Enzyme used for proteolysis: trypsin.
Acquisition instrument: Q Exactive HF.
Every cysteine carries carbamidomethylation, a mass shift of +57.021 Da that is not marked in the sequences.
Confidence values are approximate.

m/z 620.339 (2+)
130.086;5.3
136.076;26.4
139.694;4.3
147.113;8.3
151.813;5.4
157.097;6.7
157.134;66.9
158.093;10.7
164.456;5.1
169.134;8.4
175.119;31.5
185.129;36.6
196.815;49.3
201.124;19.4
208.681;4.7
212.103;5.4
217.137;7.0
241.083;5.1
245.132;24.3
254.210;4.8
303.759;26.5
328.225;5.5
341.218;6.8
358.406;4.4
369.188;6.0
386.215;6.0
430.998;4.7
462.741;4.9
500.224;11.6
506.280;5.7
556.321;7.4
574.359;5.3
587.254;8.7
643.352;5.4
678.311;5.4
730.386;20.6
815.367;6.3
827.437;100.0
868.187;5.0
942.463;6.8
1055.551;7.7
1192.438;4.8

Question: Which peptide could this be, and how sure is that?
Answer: AIIDPSSGLPNR, probability 0.99

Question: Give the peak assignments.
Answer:
827.437 y8
157.134 a2
185.129 b2
175.119 y1
730.386 y7
158.093 y1-NH3
1055.551 y10
556.321 y5
942.463 y9
369.188 y3-NH3
386.215 y3
212.103 internal PN
643.352 y6
Likely also present: GNRGDSIDQCALVQSIK, charge 3, m/z 620.98; its peaks: y1 147.113, b5 500.224, y5 574.359, b6 587.254, b8 815.367